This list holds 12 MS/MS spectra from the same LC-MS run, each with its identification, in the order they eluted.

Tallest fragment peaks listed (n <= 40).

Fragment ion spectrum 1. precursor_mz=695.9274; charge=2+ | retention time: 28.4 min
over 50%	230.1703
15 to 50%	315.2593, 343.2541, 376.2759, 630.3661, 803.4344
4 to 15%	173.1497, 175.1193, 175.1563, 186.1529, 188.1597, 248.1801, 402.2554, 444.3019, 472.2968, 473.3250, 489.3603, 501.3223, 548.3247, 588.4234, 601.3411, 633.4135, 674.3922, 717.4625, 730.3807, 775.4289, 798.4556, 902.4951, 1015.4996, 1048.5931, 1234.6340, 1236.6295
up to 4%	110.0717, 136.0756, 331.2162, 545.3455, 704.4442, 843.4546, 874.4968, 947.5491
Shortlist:
#1 (tmt)-ITTEEVIK(tmt) 99%
Precursor error: -5.9 ppm
Bonds covered: 7 of 7
Taxon: Danio rerio
Observed mass: 1389.840 Da
Annotated peaks:
mz,ion
230.1703,cleaved tag
315.2593,a1
343.2541,b1
376.2759,y1
444.3019,b2
489.3603,y2
545.3455,b3
588.4234,y3
674.3922,b4
717.4625,y4
803.4344,b5
902.4951,b6
947.5491,y6
1048.5931,y7
Probably co-isolated: (tmt)-TAVEPALEGSPTAGSLK(tmt)/3 at m/z 696.06, with b2 402.2554, b3 501.3223, b4 630.3661, y4 633.4135, y5 704.4442, b6 798.4556

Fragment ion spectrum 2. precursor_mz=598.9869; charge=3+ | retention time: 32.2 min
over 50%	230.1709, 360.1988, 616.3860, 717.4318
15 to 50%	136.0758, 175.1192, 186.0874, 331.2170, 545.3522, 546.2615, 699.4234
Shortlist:
#1 (tmt)-TITATLAGQYADGQR 99%
Precursor error: -4.8 ppm
Bonds covered: 7 of 14
Taxon: Danio rerio
Observed mass: 1793.939 Da
Annotated peaks:
mz,ion
136.0758,imm(Y)
175.1192,y1
186.0874,int(GQ)
230.1709,cleaved tag
331.2170,b1
360.1988,y3
545.3522,b3
546.2615,y5
616.3860,b4
699.4234,b5-H2O
717.4318,b5

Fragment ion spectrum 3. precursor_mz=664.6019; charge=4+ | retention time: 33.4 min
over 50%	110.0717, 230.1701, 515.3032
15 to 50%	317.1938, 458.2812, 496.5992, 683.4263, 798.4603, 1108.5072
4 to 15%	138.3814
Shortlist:
#1 (tmt)-IDGPVSHGPTK(tmt)PDSFVMDAAR 90%
Precursor error: -4.0 ppm
Bonds covered: 5 of 20
Taxon: Danio rerio
Observed mass: 2654.378 Da
Annotated peaks:
mz,ion
110.0717,imm(H)
230.1701,cleaved tag
317.1938,y3
458.2812,b2
515.3032,b3
798.4603,b6
1108.5072,y10

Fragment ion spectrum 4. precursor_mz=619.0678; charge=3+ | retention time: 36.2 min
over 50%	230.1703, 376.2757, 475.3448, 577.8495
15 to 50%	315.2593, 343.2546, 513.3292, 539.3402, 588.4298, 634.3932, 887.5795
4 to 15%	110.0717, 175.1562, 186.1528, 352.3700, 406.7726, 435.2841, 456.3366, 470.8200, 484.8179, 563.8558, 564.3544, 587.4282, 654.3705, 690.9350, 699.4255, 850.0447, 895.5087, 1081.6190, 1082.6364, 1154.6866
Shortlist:
#1 (tmt)-K(tmt)AGPGVGELIVK(tmt) 99%
Precursor error: -5.1 ppm
Bonds covered: 9 of 11
Observed mass: 1854.182 Da
Annotated peaks:
mz,ion
230.1703,cleaved tag
376.2757,y1
406.7726,b4++
435.2841,b5++
475.3448,y2
484.8179,b6++
513.3292,b7++
577.8495,b8++
587.4282,b1
588.4298,y3
634.3932,b9++
690.9350,b10++
887.5795,y6
1154.6866,b8

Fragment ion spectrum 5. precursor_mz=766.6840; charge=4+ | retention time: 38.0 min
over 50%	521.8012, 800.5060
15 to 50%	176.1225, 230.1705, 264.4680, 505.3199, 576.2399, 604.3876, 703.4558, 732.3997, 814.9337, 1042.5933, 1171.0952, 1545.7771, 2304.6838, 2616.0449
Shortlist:
#1 (tmt)-K(tmt)NEPDPATSTEIPPLSQPVVEK(tmt) 90%
Precursor error: -1.3 ppm
Bonds covered: 6 of 21
Taxon: Danio rerio
Observed mass: 3062.707 Da
Annotated peaks:
mz,ion
230.1705,cleaved tag
505.3199,y2
521.8012,b5++
604.3876,y3
703.4558,y4
800.5060,y5
814.9337,b11++
1042.5933,b5

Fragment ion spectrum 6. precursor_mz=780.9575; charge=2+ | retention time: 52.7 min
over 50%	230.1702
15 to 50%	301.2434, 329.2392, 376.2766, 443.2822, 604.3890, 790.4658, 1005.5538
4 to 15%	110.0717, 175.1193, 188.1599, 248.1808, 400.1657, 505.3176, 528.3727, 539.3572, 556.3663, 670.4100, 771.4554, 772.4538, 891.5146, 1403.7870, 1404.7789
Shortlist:
#1 (tmt)-VNINTWVEK(tmt) 99%
Precursor error: -4.7 ppm
Bonds covered: 8 of 8
Observed mass: 1559.900 Da
Annotated peaks:
mz,ion
230.1702,cleaved tag
301.2434,a1
329.2392,b1
376.2766,y1
443.2822,b2
505.3176,y2
528.3727,a3
556.3663,b3
604.3890,y3
670.4100,b4
771.4554,b5
772.4538,precursor-NH3++
790.4658,y4
891.5146,y5
1005.5538,y6

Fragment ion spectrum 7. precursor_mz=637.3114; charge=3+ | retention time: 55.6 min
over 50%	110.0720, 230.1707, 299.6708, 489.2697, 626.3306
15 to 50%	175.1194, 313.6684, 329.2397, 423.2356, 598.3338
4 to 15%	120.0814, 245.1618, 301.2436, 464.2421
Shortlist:
#1 (tmt)-VC(cam)HLMGMNVTDFTR 90%
Precursor error: -4.6 ppm
Bonds covered: 6 of 13
Taxon: Danio rerio
Observed mass: 1908.912 Da
Annotated peaks:
mz,ion
110.0720,imm(H)
120.0814,imm(F)
175.1194,y1
230.1707,cleaved tag
301.2436,a1
313.6684,b3++
329.2397,b1
423.2356,y3
464.2421,b6++
489.2697,b2
598.3338,a3
626.3306,b3

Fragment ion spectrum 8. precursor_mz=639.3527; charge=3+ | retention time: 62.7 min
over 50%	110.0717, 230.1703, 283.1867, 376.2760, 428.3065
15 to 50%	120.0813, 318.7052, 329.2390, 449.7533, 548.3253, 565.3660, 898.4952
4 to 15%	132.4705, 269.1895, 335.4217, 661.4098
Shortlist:
#1 (tmt)-VVHAFDIEDLGDK(tmt) 99%
Precursor error: -4.9 ppm
Bonds covered: 8 of 12
Taxon: Danio rerio
Observed mass: 1915.036 Da
Annotated peaks:
mz,ion
110.0717,imm(H)
120.0813,imm(F)
230.1703,cleaved tag
283.1867,b3++
318.7052,b4++
329.2390,b1
376.2760,y1
428.3065,b2
449.7533,b6++
548.3253,y3
565.3660,b3
661.4098,y4
898.4952,b6

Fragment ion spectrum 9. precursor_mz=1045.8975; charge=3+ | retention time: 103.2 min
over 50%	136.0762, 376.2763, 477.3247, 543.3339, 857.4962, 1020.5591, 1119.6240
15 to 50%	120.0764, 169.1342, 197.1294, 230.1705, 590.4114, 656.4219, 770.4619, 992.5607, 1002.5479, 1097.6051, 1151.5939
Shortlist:
#1 (tmt)-LAELNSYVPVTSYTGTLTNEYLTK(tmt) 90%
Precursor error: -2.7 ppm
Bonds covered: 10 of 23
Taxon: Danio rerio
Observed mass: 3134.671 Da
Annotated peaks:
mz,ion
136.0762,imm(Y)
169.1342,int(VP-CO)
197.1294,int(VP)
230.1705,cleaved tag
376.2763,y1
477.3247,y2
543.3339,b3
590.4114,y3
656.4219,b4
770.4619,b5
857.4962,b6
992.5607,a7
1002.5479,b7-H2O
1020.5591,b7
1097.6051,y7
1119.6240,b8

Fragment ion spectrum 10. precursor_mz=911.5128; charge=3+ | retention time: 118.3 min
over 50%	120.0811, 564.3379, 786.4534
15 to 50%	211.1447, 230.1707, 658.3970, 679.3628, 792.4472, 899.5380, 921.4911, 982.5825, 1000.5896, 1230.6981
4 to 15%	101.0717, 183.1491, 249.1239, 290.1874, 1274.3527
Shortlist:
#1 (tmt)-LLSDGALTFQQVPLVEIDGMK(tmt) 90%
Precursor error: -2.6 ppm
Bonds covered: 9 of 20
Taxon: Danio rerio
Observed mass: 2731.517 Da
Annotated peaks:
mz,ion
101.0717,imm(Q)
120.0811,imm(F)
183.1491,int(PL-CO)
211.1447,int(PL)
230.1707,cleaved tag
249.1239,int(TF)
564.3379,y3
658.3970,b4
679.3628,y4
786.4534,b6
792.4472,y5
899.5380,b7
921.4911,y6
982.5825,b8-H2O
1000.5896,b8
1230.6981,y9

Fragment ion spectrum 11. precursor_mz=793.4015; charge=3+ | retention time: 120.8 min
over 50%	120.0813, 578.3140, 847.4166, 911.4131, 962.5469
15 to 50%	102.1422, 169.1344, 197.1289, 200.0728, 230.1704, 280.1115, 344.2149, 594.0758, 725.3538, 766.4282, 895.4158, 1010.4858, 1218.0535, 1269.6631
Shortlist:
#1 (tmt)-NFSM(ox)ADVVC(cam)FPVIAYFPR 90%
Precursor error: +1.0 ppm
Bonds covered: 8 of 17
Taxon: Danio rerio
Observed mass: 2377.183 Da
Annotated peaks:
mz,ion
120.0813,imm(F)
169.1344,int(PV-CO)
197.1289,int(PV)
230.1704,cleaved tag
344.2149,b1
578.3140,b3
725.3538,b4
766.4282,y6
847.4166,b6-CH4SO
911.4131,b6
962.5469,y8
1010.4858,b7
1269.6631,y10

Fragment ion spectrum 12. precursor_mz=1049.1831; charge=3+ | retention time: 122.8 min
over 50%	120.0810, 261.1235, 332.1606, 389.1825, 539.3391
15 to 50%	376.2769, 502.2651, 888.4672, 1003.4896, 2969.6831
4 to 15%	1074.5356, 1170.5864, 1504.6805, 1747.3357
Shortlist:
#1 (ac)-AFAGILNEADITAALQAC(cam)QAADSFDYK(tmt) 90%
Precursor error: -0.1 ppm
Bonds covered: 10 of 26
Taxon: Danio rerio
Observed mass: 3144.527 Da
Annotated peaks:
mz,ion
120.0810,imm(F)
261.1235,b2
332.1606,b3
376.2769,y1
389.1825,b4
502.2651,b5
539.3391,y2
888.4672,y5
1003.4896,y6
1074.5356,y7
1504.6805,y11

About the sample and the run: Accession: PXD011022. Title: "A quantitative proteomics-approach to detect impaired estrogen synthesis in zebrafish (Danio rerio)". The biological material was derived from Danio rerio. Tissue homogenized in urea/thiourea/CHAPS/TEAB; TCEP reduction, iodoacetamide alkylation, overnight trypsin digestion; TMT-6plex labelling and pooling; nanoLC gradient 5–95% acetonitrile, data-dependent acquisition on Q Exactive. Proteins were cut into peptides with trypsin. Instrument for these spectra: Q Exactive.